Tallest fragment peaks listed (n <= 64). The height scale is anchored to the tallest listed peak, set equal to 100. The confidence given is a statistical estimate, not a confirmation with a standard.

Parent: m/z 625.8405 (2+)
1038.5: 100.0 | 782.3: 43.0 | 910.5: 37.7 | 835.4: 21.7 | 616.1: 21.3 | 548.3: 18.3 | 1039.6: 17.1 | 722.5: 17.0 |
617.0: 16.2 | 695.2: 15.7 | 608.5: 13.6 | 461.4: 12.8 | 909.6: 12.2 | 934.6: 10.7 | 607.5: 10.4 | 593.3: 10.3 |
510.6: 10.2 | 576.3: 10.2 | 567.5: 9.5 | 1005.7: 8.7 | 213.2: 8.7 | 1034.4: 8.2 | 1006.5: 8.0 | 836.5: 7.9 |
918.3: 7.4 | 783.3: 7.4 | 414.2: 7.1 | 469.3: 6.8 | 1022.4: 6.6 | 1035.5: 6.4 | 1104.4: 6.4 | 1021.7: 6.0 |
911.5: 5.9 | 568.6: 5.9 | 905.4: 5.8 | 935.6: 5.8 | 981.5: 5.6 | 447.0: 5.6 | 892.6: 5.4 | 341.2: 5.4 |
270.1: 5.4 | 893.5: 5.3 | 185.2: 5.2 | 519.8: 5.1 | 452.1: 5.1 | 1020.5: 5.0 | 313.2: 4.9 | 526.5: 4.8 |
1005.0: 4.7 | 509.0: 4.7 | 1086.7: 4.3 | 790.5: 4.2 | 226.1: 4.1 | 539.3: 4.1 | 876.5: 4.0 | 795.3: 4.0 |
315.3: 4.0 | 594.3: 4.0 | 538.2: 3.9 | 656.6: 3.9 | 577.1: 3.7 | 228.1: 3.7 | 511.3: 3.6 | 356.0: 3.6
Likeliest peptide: VIGAQSFSSNIK 99%
PTMs: none
Chemical formula: C55H91N15O18
Theoretical neutral mass: 1249.6667 Da
Mass error: -0.2 ppm
Share of listed intensity explained: 52%
Neutral mass: 1249.666 Da
Residues whose order the peaks leave open: S9-K12
Peak identities:
461.4 → y4
548.3 → y5
695.2 → y6
782.3 → y7
910.5 → y8
981.5 → y9
1038.5 → y10
519.8 → y10^2
576.3 → y11^2
213.2 → b2
270.1 → b3
341.2 → b4
469.3 → b5
790.5 → b8
1020.5 → y10-H2O
452.1 → b5-NH3
538.2 → b6-H2O
539.3 → b6-NH3
185.2 → a2
313.2 → a4
783.3 → y7 iso1
911.5 → y8 iso1
1039.6 → y10 iso1

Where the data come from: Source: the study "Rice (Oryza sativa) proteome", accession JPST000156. The sample originates from Oryza sativa. Sample conditions: material: undifferentiated cultured cells; extract: tryptic digest. Protein cleavage by trypsin. Spectrometer: LTQ Orbitrap. Fragments were measured at unit resolution, so match them within 0.5 m/z.